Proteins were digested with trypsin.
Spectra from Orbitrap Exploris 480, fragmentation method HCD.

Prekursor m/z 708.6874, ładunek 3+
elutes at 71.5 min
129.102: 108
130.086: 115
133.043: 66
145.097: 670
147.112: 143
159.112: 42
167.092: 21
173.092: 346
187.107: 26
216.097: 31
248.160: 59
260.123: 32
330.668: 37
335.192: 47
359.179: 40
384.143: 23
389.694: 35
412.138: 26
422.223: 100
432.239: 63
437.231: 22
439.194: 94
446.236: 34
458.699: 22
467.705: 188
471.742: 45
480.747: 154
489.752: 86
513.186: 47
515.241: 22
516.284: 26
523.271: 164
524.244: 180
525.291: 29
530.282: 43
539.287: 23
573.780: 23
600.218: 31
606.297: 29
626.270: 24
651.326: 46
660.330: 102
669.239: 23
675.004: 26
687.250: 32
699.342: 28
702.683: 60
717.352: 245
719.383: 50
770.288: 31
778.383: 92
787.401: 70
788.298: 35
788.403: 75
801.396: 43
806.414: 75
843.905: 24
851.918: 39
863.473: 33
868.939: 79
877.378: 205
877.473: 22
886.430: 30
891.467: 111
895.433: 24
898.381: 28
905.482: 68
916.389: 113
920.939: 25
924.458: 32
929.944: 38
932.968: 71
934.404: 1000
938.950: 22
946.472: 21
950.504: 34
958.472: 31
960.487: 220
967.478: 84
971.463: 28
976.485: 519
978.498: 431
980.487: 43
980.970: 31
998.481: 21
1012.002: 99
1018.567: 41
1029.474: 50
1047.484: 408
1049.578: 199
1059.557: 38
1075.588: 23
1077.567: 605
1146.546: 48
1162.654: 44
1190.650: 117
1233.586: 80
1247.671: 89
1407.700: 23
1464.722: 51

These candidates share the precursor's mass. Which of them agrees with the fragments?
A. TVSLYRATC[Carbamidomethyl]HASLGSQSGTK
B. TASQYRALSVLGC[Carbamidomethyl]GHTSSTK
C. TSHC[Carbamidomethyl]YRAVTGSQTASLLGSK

Candidate B. Counting the matched b and y ions gives 4 for A, 41 for B and 2 for C.

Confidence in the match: very strong, 99%
Explained peaks: 147.112 [y1], 248.160 [y2], 335.192 [y3], 422.223 [y4], 523.271 [y5], 660.330 [y6], 330.668 [y6++], 717.352 [y7], 359.179 [y7++], 877.378 [y8], 439.194 [y8++], 934.404 [y9], 467.705 [y9++], 1047.484 [y10], 524.244 [y10++], 1146.546 [y11], 573.780 [y11++], 1233.586 [y12], 787.401 [y15++], 868.939 [y16++], 932.968 [y17++], 976.485 [y18++], 651.326 [y18+++], 1012.002 [y19++], 675.004 [y19+++], 173.092 [b2], 260.123 [b3], 778.383 [b7], 389.694 [b7++], 891.467 [b8], 446.236 [b8++], 978.498 [b9], 489.752 [b9++], 1077.567 [b10], 539.287 [b10++], 1190.650 [b11], 1247.671 [b12], 1407.700 [b13], 1464.722 [b14], 801.396 [b15++], 851.918 [b16++], 895.433 [b17++], 938.950 [b18++], 129.102 [y1-H2O], 130.086 [y1-NH3], 699.342 [y7-H2O], 916.389 [y9-H2O], 458.699 [y9-H2O++], 1029.474 [y10-H2O], 515.241 [y10-H2O++], 924.458 [y17-NH3++], 967.478 [y18-H2O++], 437.231 [b8-H2O++], 960.487 [b9-H2O], 480.747 [b9-H2O++], 1059.557 [b10-H2O], 530.282 [b10-H2O++], 886.430 [b17-H2O++], 929.944 [b18-H2O++], 145.097 [a2], 863.473 [a8], 950.504 [a9], 1162.654 [a11], 702.683 [precursor-H2O+++], 159.112 [internal-SV-CO], 187.107 [internal-SV], 216.097 [internal-SQ], 412.138 [internal-GC[Carbamidomethyl]GH], 133.043 [imm(C(cam))]